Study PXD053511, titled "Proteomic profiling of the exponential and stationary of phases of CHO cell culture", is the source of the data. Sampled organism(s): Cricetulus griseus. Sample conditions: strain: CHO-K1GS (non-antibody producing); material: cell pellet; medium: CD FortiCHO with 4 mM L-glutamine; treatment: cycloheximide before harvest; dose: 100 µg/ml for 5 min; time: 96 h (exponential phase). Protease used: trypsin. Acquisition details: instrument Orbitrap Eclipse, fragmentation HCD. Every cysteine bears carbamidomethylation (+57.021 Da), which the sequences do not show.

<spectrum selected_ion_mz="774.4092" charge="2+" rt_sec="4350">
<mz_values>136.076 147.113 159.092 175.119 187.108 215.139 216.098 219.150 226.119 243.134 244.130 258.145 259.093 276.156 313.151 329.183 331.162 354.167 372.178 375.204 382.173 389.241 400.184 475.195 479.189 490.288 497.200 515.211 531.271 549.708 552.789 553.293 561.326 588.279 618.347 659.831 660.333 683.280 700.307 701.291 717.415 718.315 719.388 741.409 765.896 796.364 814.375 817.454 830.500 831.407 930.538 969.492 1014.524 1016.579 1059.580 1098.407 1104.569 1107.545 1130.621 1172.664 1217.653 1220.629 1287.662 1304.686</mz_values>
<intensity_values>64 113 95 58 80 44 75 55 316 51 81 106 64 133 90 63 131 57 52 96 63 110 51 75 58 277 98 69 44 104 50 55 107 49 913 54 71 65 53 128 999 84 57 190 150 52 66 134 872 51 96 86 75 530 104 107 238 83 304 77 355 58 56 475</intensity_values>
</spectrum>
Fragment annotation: 147.113 y1 +K, 276.156 y2 +E, 389.241 y3 +L, 490.288 y4 +T, 561.326 y5 +A, 618.347 y6 +G, 717.415 y7 +V, 830.500 y8 +I, 1016.579 y9 +W, 1130.621 y10 +N, 1217.653 y11 +S, 1304.686 y12 +S, 244.130 b3 +GSV, 331.162 b4 +S, 718.315 b7 +SNW, 831.407 b8 +I, 258.145 y2-H2O, 1287.662 y12-NH3, 226.119 b3-H2O, 313.151 b4-H2O, 400.184 b5-H2O, 515.211 b6-NH3, 700.307 b7-H2O, 701.291 b7-NH3, 814.375 b8-NH3, 765.896 precursor-NH3++, 187.108 internal SV, 215.139 internal TL, 243.134 internal LE, 329.183 internal VGAT, 475.195 internal SSNW, 159.092 immonium W
Best match: GSVSSNWIVGATLEK
Conf.: confident
Molecular formula: C68H110N18O23 | Monoisotopic mass: 1546.7991 Da | Intensity explained: 73% | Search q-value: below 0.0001 | Precursor neutral mass: 1546.804 Da | Stretches of unproven order: G1-V3